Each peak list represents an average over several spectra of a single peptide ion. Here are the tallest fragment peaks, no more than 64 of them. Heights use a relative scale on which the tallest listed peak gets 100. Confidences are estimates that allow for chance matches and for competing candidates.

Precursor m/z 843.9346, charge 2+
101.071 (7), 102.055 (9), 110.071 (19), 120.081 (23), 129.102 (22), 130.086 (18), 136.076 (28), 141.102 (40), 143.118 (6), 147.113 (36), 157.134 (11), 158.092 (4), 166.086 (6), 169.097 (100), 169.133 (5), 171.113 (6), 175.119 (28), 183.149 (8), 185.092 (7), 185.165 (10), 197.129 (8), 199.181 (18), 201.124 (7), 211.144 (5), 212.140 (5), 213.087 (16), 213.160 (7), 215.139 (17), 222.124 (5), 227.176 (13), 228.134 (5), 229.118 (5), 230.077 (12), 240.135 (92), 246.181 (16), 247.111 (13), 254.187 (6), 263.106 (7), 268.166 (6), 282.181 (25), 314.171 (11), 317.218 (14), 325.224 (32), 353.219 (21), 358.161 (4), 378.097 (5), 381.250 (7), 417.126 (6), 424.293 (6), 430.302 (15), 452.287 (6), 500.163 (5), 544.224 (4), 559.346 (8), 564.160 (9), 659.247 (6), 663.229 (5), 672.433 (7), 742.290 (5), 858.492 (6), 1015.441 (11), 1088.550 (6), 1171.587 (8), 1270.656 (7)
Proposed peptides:
1. APAIVM[Oxidation]DDADLELAVK [moderate]
2. APAIVM[Oxidation]DDADIELAVK [very low]
Explained peaks for the first candidate:
mz,ion
102.055,imm(E)
129.102,y(1)-H2O
130.086,y(1)-NH3
141.102,a(2)
143.118,int AV-CO
147.113,y(1)
169.097,b(2)
171.113,int AV
185.165,int IV-CO
201.124,int DL-CO
212.140,a(3)
213.160,int IV
222.124,b(3)-H2O
229.118,int DL
240.135,b(3)
246.181,y(2)
247.111,int VM[Oxidation]
282.181,int PAI
314.171,int ELA
317.218,y(3)
325.224,a(4)
353.219,b(4)
358.161,int DLE
378.097,int M[Oxidation]DD
381.250,int PAIV
417.126,int DDAD
424.293,a(5)
430.302,y(4)
452.287,b(5)
559.346,y(5)
672.433,y(6)
858.492,y(8)
1015.441,b(10)
1088.550,y(10)
1171.587,y(11)-CH4SO
1270.656,y(12)-CH4SO

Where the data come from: The material is from Escherichia coli. Tandem mass spectra were obtained by HCD.